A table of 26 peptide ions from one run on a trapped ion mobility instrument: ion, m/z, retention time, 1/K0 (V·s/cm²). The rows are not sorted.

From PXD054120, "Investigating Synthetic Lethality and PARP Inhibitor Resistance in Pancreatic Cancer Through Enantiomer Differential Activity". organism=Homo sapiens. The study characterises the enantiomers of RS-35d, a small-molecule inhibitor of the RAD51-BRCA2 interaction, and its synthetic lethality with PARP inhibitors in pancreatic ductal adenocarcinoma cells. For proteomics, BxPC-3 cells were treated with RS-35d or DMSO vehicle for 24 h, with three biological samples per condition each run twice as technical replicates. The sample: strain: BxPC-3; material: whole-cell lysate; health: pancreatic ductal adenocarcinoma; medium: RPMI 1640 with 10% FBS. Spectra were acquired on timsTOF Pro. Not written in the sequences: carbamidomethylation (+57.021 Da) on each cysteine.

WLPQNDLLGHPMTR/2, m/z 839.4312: 35.6 min, 1/K0 1.089
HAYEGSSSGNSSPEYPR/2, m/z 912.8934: 15.4 min, 1/K0 1.071
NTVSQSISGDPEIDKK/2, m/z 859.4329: 21.1 min, 1/K0 1.109
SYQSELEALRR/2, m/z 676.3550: 27.3 min, 1/K0 0.984
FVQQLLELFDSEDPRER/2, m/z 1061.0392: 52.6 min, 1/K0 1.261
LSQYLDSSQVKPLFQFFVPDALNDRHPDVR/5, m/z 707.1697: 49.3 min, 1/K0 0.975
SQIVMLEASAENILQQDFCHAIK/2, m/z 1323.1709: 55.1 min, 1/K0 1.401
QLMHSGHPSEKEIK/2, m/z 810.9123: 12.3 min, 1/K0 1.073
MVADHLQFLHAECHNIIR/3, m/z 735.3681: 32.3 min, 1/K0 0.977
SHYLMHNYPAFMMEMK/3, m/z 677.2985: 35.8 min, 1/K0 0.895
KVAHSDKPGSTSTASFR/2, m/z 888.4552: 11.7 min, 1/K0 1.070
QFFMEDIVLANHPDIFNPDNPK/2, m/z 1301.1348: 51.5 min, 1/K0 1.371
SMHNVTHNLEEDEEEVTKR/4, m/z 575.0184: 24.3 min, 1/K0 0.831
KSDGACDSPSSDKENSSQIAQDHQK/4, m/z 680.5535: 12.3 min, 1/K0 0.919
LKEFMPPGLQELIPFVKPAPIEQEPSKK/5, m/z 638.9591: 48.6 min, 1/K0 0.936
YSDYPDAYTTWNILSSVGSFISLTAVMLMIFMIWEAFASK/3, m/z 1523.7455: 59.2 min, 1/K0 1.349
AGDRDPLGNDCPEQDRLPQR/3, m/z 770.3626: 22.9 min, 1/K0 0.887
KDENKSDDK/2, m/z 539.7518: 17.5 min, 1/K0 0.839
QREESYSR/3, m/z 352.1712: 9.5 min, 1/K0 0.712
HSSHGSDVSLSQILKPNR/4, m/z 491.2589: 24.6 min, 1/K0 0.820
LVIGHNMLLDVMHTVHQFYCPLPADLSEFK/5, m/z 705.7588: 57.3 min, 1/K0 0.996
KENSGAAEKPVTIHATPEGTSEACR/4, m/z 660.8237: 16.6 min, 1/K0 0.930
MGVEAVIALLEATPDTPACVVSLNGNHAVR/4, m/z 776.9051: 58.6 min, 1/K0 1.048
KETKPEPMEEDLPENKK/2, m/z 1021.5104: 16.0 min, 1/K0 1.148
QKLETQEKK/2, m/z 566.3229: 10.6 min, 1/K0 0.861
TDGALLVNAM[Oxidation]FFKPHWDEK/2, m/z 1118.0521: 41.1 min, 1/K0 1.315